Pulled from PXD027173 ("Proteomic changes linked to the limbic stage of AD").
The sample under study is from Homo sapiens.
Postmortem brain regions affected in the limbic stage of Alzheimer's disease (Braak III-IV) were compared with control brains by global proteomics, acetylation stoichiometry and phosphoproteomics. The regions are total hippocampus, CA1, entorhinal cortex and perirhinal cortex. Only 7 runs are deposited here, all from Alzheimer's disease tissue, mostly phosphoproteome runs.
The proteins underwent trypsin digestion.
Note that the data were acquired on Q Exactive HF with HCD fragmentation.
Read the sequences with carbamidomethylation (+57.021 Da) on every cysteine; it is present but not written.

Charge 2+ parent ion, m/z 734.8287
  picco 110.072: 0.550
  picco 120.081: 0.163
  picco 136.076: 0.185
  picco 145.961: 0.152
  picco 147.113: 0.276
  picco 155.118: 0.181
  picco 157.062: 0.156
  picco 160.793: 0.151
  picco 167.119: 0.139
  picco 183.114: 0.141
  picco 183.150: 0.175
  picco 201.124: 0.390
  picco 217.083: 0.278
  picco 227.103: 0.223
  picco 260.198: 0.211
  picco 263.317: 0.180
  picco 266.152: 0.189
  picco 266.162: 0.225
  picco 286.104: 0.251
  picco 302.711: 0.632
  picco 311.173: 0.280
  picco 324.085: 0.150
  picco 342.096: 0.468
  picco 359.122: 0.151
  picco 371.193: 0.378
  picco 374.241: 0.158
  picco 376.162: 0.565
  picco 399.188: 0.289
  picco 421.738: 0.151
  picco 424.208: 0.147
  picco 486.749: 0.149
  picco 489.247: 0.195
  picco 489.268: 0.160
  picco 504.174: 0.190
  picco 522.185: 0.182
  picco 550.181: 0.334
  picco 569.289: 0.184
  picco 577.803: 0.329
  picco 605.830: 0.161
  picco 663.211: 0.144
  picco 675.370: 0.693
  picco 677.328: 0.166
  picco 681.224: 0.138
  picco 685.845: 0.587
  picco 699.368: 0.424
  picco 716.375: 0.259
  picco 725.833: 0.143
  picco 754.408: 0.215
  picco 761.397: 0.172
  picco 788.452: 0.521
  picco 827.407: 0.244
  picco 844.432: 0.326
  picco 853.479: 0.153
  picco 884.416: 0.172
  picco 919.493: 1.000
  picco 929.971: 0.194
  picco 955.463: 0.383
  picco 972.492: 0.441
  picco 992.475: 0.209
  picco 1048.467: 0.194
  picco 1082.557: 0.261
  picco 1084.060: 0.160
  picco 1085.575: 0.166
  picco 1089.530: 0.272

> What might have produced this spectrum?
#1 SES[Phospho]LQQNLLHGY, 0.95

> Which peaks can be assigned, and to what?
376.162 → y3
489.247 → y4
716.375 → y6
844.432 → y7
972.492 → y8
486.749 → y8^2
1085.575 → y9
217.083 → b2
827.407 → y7-17
955.463 → y8-17
577.803 → y10-98^2
286.104 → b3-98
399.188 → b4-98
685.845 → parent-98^2
110.072 → immonium H
136.076 → immonium Y

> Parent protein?
Phospholipid-transporting ATPase IA (ATP8A1, Q9Y2Q0), residues 1124 to 1135.

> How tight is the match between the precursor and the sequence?
Calculated m/z 734.8270 implies an error of +2.3 ppm.

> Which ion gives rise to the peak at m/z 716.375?
m/z 716.375 is due to y6, that is, the last 6 residues (NLLHGY), charge 1+.